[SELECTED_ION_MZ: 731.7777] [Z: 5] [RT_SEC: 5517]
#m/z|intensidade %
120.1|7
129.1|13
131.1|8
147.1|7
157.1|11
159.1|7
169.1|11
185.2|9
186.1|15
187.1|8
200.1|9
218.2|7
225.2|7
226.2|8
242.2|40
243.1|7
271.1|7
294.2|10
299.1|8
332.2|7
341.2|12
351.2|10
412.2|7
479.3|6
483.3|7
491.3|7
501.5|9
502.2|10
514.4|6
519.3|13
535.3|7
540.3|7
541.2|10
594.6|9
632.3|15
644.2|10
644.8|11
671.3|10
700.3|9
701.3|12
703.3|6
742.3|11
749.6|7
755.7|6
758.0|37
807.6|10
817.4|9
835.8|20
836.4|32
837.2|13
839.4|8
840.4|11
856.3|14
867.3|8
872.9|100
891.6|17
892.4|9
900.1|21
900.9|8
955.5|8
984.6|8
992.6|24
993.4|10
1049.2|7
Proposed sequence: LQVAAGMANPSPPVGPALGQQGVNIMEFC[+57.0215]K[+42.0470]AFNAK, 85%
Elemental formula: C162H260N44O46S3
Monoisotopic mass: 3653.8521 Da
Error: +0.0 ppm
Backbone bonds with an ion: 20 of 34
Precursor neutral mass: 3653.852 Da
Explained peaks:
- y1, 147.1
- y2, 218.2
- y3, 332.2
- y4, 479.3
- y8++, 514.4
- y12++, 758.0
- y13++, 807.6
- y15++, 900.1
- y17++, 992.6
- y18++, 1049.2
- y23+++, 840.4
- y24+++, 872.9
- b2, 242.2
- b3, 341.2
- b4, 412.2
- b5, 483.3
- b6, 540.3
- b7, 671.3
- b8, 742.3
- b9, 856.3
- b18++, 836.4
- y1-H2O, 129.1
- y2-H2O, 200.1
- y6-NH3, 703.3
- b2-NH3, 225.2
- b9-NH3, 839.4
- Imm-F, 120.1

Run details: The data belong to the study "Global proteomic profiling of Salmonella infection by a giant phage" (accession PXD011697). Taxonomy: Salmonella phage SPN3US. The sample: material: cells; medium: M9CA medium with glucose. Proteins were cut into peptides with trypsin. Source instrument: Orbitrap Fusion Lumos. Fragment m/z values are accurate only to about 0.5.